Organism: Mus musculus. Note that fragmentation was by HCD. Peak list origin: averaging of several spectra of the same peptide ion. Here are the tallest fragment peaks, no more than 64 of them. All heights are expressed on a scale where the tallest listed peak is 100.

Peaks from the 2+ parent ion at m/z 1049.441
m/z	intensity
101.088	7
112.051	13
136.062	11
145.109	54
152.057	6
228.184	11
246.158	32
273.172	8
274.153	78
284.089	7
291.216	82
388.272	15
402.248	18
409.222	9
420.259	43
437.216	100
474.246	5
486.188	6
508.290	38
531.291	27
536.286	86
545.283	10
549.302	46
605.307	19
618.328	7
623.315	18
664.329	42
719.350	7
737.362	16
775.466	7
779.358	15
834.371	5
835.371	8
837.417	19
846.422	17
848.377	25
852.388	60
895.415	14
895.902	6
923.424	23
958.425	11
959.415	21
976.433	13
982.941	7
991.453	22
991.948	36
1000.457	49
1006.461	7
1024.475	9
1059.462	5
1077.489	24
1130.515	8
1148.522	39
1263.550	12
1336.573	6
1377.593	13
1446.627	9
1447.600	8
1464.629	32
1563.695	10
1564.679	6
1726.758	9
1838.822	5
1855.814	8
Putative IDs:
* [iTRAQ4plex]-EYVSNDATQS[Phospho]DDEEK[iTRAQ4plex] 0.99
PTMs: an iTRAQ 4-plex tag on the N-terminus, phosphorylation on S10 and an iTRAQ 4-plex tag on K15 | Intensity explained: 77% | Protein match: WD repeat-containing protein 44 (Wdr44, Q6NVE8) | Protein's organism: Mus musculus | Residues whose order the peaks leave open: Q9-S10
Annotated peaks:
whole tag: 145.109
a1: 246.158
b1: 274.153
y1: 291.216
y2-18: 402.248
a2: 409.222
y2: 420.259
b2: 437.216
a3: 508.290
y3-18: 531.291
b3: 536.286
y3: 549.302
b4-18: 605.307
b4: 623.315
y4: 664.329
b5-18: 719.350
b5: 737.362
y5: 779.358
b6-18: 834.371
y6-98: 848.377
b6: 852.388
b7: 923.424
y7-98: 976.433
precursor-98(2+): 1000.457
b8-18: 1006.461
b8: 1024.475
y8-98: 1077.489
y9-98: 1148.522
y10-98: 1263.550
b11-98: 1336.573
y11-98: 1377.593
y12-98: 1464.629
y13-98: 1563.695
y13-98 isotope: 1564.679
y14-98: 1726.758